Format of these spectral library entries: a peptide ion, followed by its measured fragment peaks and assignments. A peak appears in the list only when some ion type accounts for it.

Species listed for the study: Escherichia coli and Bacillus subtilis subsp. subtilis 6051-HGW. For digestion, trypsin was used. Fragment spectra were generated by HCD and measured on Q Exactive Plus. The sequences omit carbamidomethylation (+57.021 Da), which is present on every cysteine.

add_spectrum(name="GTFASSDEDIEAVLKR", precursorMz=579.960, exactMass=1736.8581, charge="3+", peaks=[(84.045, 6, "E-H2O immonium"), (84.081, 5, "K-NH3 immonium"), (86.097, 100, "L/I immonium"), (102.055, 3, "E immonium"), (120.081, 97, "F immonium"), (131.082, 11, "a2"), (141.066, 2, "b2-H2O"), (159.077, 10, "b2"), (175.119, 17, "y1"), (191.118, 15, "int(FA-CO)"), (203.067, 2, "int(SD)"), (219.113, 7, "int(FA)"), (245.078, 6, "int(DE)"), (288.134, 19, "b3-H2O"), (290.098, 3, "int(SSD)"), (293.706, 3, "y5^2"), (303.215, 5, "y2"), (306.146, 3, "b3"), (360.105, 5, "int(DED)"), (414.768, 2, "y7^2"), (416.298, 12, "y3"), (515.366, 5, "y4"), (536.806, 6, "y9^2"), (586.402, 16, "y5"), (594.318, 6, "y10^2"), (637.833, 14, "y11^2"), (672.343, 2, "y12-H2O^2"), (681.349, 30, "y12^2"), (707.865, 4, "y13-H2O^2"), (715.446, 23, "y6"), (716.869, 15, "y13^2"), (790.398, 2, "y14^2"), (828.531, 12, "y7"), (943.549, 6, "y8")])
Match confidence: 0.99

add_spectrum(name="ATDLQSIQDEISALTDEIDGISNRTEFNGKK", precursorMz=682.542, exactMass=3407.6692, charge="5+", peaks=[(242.149, 9, "int(LQ)"), (244.093, 11, "int(QD)"), (245.076, 32, "int(DE)"), (254.150, 10, "int(ISA-H2O)"), (270.108, 18, "b3-H2O"), (272.160, 12, "int(ISA)"), (288.119, 29, "b3"), (312.155, 7, "int(TDL-H2O)"), (329.182, 4, "int(LQS)"), (330.167, 10, "int(TDL)"), (346.125, 12, "int(TDE)"), (357.177, 8, "int(DLQ)"), (358.161, 7, "int(DEI)"), (373.135, 11, "int(QDE)"), (373.207, 19, "a4"), (401.203, 21, "b4"), (444.210, 7, "int(DLQS)"), (458.224, 7, "int(TDLQ)"), (459.208, 3, "int(LTDE)"), (529.261, 23, "b5"), (590.807, 29, "y10^2"), (598.282, 16, "b6-H2O"), (599.271, 10, "b6-NH3"), (616.292, 19, "b6"), (647.350, 7, "y11^2"), (675.859, 66, "y12^2"), (679.682, 4, "y18^3"), (711.365, 10, "b7-H2O"), (724.368, 6, "y13-H2O^2"), (729.381, 13, "b7"), (733.373, 100, "y13^2"), (781.409, 4, "y14-NH3^2"), (789.913, 38, "y14^2"), (845.429, 8, "y15-H2O^2"), (854.435, 31, "y15^2"), (902.944, 7, "y16-H2O^2"), (911.947, 51, "y16^2"), (953.470, 9, "y17-H2O^2"), (954.456, 7, "b9-H2O"), (962.473, 77, "y17^2"), (972.463, 6, "b9"), (1010.011, 3, "y18-H2O^2"), (1019.018, 24, "y18^2"), (1054.527, 13, "y19^2"), (1089.545, 7, "y20-NH3^2"), (1098.045, 34, "y20^2"), (1101.503, 18, "b10")])
Match confidence: 0.99

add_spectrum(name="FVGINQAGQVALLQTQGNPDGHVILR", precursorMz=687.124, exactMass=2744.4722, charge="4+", peaks=[(219.149, 34, "a2"), (230.113, 19, "int(QT)"), (242.150, 23, "int(LQ)"), (247.144, 16, "b2"), (288.204, 16, "y2"), (304.165, 14, "b3"), (401.287, 25, "y3"), (453.761, 36, "y8^2"), (500.353, 19, "y4"), (539.294, 26, "y10^2"), (594.810, 27, "y11-NH3^2"), (653.846, 52, "y12^2"), (694.435, 42, "y6"), (708.871, 33, "y13-H2O^2"), (709.363, 49, "y13-NH3^2"), (717.875, 23, "y13^2"), (774.416, 27, "y14^2"), (866.479, 17, "y16^2"), (906.515, 100, "y8"), (915.467, 50, "b9"), (1014.537, 16, "b10"), (1077.579, 43, "y10"), (1085.572, 31, "b11"), (1306.683, 14, "y12")])
Match confidence: 0.99

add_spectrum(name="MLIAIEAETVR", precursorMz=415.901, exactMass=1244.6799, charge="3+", peaks=[(86.097, 100, "L/I immonium"), (102.055, 50, "E immonium"), (175.119, 33, "y1"), (217.136, 30, "a2"), (245.132, 44, "b2"), (298.213, 12, "int(LIA)"), (358.216, 17, "b3"), (375.235, 47, "y3"), (429.253, 39, "b4"), (486.266, 13, "y4-H2O"), (504.275, 33, "y4"), (575.313, 45, "y5"), (686.342, 13, "y6-H2O")])
Match confidence: 0.99